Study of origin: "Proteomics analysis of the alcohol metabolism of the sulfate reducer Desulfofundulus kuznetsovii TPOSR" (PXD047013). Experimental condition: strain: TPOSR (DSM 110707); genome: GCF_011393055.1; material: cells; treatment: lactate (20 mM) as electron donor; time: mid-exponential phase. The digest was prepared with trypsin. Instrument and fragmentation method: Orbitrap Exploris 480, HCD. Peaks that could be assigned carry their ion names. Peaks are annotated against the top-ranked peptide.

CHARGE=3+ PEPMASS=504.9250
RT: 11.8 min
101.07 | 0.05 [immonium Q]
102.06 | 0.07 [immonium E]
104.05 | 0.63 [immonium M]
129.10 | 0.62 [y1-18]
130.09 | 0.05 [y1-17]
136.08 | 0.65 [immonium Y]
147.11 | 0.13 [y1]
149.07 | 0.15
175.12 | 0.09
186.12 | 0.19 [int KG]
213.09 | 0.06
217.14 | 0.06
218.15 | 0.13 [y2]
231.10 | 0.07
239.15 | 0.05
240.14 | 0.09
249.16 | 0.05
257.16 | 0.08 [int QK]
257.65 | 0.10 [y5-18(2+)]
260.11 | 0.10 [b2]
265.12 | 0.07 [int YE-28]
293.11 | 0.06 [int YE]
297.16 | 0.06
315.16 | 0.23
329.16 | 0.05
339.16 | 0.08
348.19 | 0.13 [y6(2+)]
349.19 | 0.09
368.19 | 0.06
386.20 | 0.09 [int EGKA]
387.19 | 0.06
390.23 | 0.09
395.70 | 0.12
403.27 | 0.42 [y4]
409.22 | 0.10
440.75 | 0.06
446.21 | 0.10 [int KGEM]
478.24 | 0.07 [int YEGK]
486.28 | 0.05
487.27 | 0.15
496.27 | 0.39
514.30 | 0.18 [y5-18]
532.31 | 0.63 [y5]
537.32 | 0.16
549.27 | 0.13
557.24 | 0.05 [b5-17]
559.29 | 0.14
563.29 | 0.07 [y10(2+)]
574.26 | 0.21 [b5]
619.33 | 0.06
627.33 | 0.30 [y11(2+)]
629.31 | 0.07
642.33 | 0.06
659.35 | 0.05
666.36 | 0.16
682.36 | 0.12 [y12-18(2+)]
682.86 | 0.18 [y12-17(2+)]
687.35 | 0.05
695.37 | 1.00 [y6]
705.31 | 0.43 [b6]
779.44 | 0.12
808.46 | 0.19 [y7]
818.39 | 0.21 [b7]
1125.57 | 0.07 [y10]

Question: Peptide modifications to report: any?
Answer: The answer is no.

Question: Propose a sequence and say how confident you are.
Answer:
#1 MQKGEMLYEGKAK (0.99)
Looks chimeric with: ETLEKYAR/2 at m/z 505.27, with 175.12 = y1, 231.10 = b2, 409.22 = y3, 537.32 = y4, 666.36 = y5, 779.44 = y6